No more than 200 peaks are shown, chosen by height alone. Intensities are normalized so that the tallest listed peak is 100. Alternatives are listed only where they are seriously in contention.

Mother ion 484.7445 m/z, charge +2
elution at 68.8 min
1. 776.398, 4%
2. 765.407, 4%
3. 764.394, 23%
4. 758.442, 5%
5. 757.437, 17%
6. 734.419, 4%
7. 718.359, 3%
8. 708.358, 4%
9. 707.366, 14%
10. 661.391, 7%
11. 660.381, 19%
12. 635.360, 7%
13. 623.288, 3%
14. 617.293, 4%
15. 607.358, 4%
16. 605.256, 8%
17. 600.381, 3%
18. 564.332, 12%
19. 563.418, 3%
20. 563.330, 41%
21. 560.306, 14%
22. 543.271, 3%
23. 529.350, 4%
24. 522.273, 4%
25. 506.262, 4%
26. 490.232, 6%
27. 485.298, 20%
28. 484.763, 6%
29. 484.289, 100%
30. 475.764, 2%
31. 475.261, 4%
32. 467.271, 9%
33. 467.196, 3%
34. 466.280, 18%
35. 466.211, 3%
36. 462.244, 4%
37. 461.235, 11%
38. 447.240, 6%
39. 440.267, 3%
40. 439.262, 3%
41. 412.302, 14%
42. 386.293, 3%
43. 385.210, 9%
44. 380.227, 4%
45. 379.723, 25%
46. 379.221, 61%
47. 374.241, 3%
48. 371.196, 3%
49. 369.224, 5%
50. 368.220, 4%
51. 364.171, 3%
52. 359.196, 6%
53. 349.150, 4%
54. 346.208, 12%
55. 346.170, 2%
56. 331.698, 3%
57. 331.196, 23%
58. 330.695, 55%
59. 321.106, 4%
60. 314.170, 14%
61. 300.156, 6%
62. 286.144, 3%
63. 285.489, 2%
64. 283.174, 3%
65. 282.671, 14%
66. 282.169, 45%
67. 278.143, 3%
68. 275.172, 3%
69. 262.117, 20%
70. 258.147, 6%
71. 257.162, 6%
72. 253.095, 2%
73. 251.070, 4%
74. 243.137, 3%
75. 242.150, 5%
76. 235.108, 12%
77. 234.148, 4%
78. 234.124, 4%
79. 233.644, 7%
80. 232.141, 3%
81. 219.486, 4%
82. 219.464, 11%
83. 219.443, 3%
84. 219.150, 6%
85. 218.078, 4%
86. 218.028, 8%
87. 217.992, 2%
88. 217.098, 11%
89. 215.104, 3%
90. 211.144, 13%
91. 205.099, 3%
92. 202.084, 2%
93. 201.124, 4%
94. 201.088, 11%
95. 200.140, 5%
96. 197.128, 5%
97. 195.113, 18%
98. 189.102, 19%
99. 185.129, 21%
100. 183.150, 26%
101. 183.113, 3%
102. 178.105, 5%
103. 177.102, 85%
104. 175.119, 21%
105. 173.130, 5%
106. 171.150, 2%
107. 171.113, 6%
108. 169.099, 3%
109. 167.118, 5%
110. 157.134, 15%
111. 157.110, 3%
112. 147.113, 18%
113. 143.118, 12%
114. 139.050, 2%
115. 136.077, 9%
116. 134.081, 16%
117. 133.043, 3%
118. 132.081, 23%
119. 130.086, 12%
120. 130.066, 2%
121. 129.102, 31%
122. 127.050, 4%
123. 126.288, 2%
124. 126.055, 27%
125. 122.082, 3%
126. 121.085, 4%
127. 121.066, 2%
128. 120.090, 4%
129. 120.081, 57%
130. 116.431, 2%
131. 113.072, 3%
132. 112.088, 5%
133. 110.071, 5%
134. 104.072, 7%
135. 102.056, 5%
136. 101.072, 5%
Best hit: [Carbamidomethyl]-FGFVDAQK
Probability correct: 85%
Molecular formula: C45H65N11O13
Precursor error: -1.9 ppm
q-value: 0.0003
Protein: Pre-mRNA-processing-splicing factor 8 (PRPF8, Q6P2Q9)
Protein's organism: Homo sapiens
Neutral mass: 967.474 Da
Interpreted peaks:
177.10 → a1
120.08 → imm F
129.10 → y1-H2O
764.39 → y7
262.12 → b2
147.11 → y1
707.37 → y6
560.31 → y5
346.21 → y3
130.09 → y1-NH3
461.24 → y4
257.16 → y2-H2O
258.15 → y2-NH3
178.11 → a1 iso1
101.07 → imm Q
234.12 → a2
121.09 → imm F iso1
275.17 → y2
543.27 → y5-NH3
205.10 → b1
623.29 → b5

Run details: The sample was sourced from Homo sapiens. Conditions of this sample: material: CD4+ T helper cells (TH0 culture); treatment: UV crosslinking; extract: oligo-dT RNA interactome capture eluate, RNase treated. Proteolysis: trypsin. For these measurements the instrument was Q Exactive HF and fragmentation was done by HCD.